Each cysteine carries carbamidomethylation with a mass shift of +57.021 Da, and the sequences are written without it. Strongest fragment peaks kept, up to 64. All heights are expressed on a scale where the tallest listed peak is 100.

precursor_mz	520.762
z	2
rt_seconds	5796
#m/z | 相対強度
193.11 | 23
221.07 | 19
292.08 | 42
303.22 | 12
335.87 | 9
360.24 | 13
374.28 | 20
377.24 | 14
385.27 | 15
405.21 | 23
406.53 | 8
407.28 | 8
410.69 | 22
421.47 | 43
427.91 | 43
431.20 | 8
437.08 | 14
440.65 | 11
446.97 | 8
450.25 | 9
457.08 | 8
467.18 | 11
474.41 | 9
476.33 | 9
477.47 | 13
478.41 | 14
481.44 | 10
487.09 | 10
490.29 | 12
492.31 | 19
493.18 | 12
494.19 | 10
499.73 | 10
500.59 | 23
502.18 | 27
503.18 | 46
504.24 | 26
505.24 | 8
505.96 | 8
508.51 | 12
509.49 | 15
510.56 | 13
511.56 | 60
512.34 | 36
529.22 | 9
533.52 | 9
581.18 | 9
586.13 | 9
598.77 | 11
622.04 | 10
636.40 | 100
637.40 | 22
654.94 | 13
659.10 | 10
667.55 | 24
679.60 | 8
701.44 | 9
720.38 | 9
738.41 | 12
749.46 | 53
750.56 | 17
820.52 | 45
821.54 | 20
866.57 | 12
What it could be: {"GYALDFAQR": 0.99}
PTMs: none | Chemical formula: C47H69N13O14 | Monoisotopic mass: 1039.5087 Da | Explained intensity: 42% | Observed mass: 1039.509 Da | Stretches of unproven order: G1-Y2, D5-F6, Q8-R9
Assignments: y5 at 636.40 | precursor-H2O^2+ at 511.56 | y6 at 749.46 | y7 at 820.52 | b3 at 292.08 | a2 at 193.11 | b4 at 405.21 | y5 isotope at 637.40 | y3 at 374.28 | y7 isotope at 821.54 | b2 at 221.07 | y8^2+ or a5 at 492.31 | y6 isotope at 750.56 | y2 at 303.22 | b7 at 738.41 | b7-H2O at 720.38

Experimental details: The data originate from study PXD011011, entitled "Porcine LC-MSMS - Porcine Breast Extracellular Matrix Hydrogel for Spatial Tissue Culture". Source species: Sus scrofa domesticus. Proteomic characterisation of the extracellular matrix extracted from decellularised porcine breast fatty tissue, used to make hydrogels and porous scaffolds for spatial culture of human breast cells. Decellularisation with detergents (conventional method versus a modified method) was followed by protein extraction with a urea/thiourea gradient and LC-MS/MS identification. Conditions of this sample: material: decellularized breast fatty tissue extracellular matrix. Digestion of the proteins employed trypsin. Note that the instrument was LTQ Orbitrap Elite. The fragment scans are low resolution (about ±0.5 m/z).